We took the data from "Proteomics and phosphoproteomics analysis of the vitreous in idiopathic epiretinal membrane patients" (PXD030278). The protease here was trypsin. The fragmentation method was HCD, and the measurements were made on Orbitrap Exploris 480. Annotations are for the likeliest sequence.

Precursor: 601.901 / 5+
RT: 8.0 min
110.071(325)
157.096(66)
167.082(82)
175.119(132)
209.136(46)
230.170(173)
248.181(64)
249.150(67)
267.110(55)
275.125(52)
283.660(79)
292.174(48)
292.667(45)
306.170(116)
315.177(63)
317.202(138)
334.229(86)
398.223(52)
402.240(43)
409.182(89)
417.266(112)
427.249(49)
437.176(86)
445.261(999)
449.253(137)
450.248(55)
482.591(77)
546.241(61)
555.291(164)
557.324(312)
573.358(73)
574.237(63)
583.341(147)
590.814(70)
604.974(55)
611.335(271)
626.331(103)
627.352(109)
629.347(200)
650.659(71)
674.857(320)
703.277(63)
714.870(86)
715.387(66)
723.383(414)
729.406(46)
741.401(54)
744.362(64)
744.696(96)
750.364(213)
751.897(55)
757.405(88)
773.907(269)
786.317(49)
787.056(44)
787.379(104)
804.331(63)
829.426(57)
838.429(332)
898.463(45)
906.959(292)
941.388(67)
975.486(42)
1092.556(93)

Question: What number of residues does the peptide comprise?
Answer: It contains 25 residues.

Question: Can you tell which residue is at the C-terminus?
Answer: Arginine (R).

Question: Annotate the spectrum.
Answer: 110.071 (imm(H)), 175.119 (y1), 230.170 (tag ion), 267.110 (internal HE), 275.125 (internal HH), 317.202 (b1), 417.266 (a2), 427.249 (b2-H2O), 437.176 (internal PSDH), 445.261 (b2), 449.253 (y7 2+), 482.591 (y13 3+), 555.291 (y9 2+), 574.237 (internal PSDHH), 590.814 (y10 2+), 604.974 (y16 3+), 611.335 (b4-H2O), 626.331 (y11 2+), 627.352 (y5), 629.347 (b4), 650.659 (y17 3+), 674.857 (y12 2+), 703.277 (internal PSDHHE), 714.870 (y13-NH3 2+), 723.383 (y13 2+), 729.406 (a5), 741.401 (y6), 750.364 (y20 3+), 757.405 (b5), 773.907 (y14 2+), 829.426 (y15-H2O 2+), 838.429 (y15 2+), 906.959 (y16 2+), 975.486 (y17 2+), 1092.556 (y9-NH3)

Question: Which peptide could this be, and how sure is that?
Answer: (tmt)-SQPSQPSDHHETPPAAPDRNPQNIR - confident

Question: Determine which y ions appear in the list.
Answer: y1, y5, y6, y7, y9, y10, y11, y12, y13, y14, y15, y16, y17 and y20.

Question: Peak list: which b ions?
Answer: b1, b2, b4 and b5.

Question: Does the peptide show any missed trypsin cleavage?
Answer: Uncut after R19; total 1.